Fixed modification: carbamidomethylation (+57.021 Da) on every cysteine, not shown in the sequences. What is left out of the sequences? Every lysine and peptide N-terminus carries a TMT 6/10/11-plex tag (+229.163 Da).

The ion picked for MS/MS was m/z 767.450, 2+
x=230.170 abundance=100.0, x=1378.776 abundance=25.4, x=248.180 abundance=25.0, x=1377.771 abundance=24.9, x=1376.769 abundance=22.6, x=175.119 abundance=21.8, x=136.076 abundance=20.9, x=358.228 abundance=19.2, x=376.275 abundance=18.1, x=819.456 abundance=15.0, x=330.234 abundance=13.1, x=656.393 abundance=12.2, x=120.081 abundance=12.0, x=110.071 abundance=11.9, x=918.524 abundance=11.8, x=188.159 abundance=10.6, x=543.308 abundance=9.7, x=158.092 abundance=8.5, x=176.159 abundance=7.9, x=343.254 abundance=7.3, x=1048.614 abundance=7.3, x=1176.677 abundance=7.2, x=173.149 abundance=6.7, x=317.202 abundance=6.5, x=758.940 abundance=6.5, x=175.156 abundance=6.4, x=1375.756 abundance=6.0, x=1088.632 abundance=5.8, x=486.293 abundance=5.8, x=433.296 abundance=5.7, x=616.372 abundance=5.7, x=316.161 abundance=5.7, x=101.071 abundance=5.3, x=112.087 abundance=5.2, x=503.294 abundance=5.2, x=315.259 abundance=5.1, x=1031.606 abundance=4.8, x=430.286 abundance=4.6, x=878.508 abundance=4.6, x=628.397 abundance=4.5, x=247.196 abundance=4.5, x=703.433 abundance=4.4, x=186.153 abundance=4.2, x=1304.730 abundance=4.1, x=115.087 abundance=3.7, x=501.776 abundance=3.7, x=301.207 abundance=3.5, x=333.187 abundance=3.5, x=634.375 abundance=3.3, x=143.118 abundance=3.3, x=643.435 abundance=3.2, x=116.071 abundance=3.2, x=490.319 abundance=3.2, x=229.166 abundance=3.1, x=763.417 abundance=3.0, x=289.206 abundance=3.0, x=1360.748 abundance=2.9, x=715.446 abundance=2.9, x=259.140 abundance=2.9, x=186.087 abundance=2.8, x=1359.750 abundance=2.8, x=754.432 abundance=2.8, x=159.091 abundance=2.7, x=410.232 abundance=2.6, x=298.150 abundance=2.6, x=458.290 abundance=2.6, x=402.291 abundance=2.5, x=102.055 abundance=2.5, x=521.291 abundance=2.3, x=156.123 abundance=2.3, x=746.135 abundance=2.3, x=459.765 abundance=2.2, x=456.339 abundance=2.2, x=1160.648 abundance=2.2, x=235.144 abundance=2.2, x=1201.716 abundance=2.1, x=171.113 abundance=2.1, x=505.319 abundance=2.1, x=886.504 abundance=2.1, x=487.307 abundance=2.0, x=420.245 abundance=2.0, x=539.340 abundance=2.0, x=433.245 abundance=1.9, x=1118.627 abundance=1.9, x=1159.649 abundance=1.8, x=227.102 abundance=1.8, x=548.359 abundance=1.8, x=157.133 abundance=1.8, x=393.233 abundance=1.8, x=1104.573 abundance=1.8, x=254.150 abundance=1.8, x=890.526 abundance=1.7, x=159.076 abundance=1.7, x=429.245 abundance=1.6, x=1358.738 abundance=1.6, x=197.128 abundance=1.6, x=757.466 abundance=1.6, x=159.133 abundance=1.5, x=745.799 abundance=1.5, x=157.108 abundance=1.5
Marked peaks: imm. Q = 101.071 | imm. R-NH3 = 112.087 | imm. Y = 136.076 | y1-H2O = 157.108 | y1-NH3 = 158.092 | y1 = 175.119 | whole tag = 230.170 | y2-NH3 = 259.140 | y3-NH3 = 316.161 | a1 = 330.234 | y3 = 333.187 | b1 = 358.228 | y4-NH3 = 429.245 | internal GIYV = 433.245 | a2 = 458.290 | y5 = 503.294 | b3 = 543.308 | y6 = 616.372 | a4 = 628.397 | b4 = 656.393 | y7 = 715.446 | prec-NH3^2 = 758.940 | b5 = 819.456 | y8 = 878.508 | a6 = 890.526 | b6 = 918.524 | b7 = 1031.606 | y10 = 1048.614 | b8 = 1088.632 | y11-NH3 = 1159.649 | y11-NH3 isotope = 1160.648 | y11 = 1176.677 | b9 = 1201.716
Peptide: QQGIYVIGIGTR (high)
Formula: C66[13C]4H117N18[15N]O19; Share of listed intensity explained: 49%; Backbone bonds with an ion: 10 of 11; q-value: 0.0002; Measured neutral mass: 1532.885 Da; Order not fixed by the main ion series: G10-T11

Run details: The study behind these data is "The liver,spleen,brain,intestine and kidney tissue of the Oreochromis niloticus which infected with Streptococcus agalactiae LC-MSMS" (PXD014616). Species sampled: Oreochromis niloticus niloticus. Nile tilapia were infected with a virulent Streptococcus agalactiae strain (HN016) or its attenuated passage-derived strain (YM001), alongside uninfected controls, to study how the pathogen causes acute meningitis. Host tissues were analysed by TMT-labelled quantitative proteomics with high-pH peptide fractionation. The sample: fraction: 10. Digest: trypsin. Instrument = Q Exactive; fragmentation = HCD.